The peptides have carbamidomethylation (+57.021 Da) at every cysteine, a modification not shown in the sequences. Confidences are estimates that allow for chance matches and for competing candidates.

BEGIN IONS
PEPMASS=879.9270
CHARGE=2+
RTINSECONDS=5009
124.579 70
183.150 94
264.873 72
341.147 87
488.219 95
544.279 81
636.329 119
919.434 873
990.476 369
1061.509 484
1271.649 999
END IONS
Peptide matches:
1. FDGPAPIAAPQNMNSTK | 0.90
Modifications: none
Molecular formula: C76H119N21O25S
Calculated monoisotopic mass: 1757.8407 Da
Precursor mass error: -0.7 ppm
Bond coverage: 4 of 16
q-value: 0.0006
Labelled peaks: {"341.147": "internal DGPA", "488.219": "b5", "636.329": "y12 2+", "919.434": "y8", "990.476": "y9", "1061.509": "y10", "1271.649": "y12"}

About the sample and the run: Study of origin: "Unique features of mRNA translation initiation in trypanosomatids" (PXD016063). Organisms in this study: Leishmania tarentolae and Trypanosoma cruzi strain CL Brener. Digestion protease: trypsin. The mass spectrometer was Q Exactive.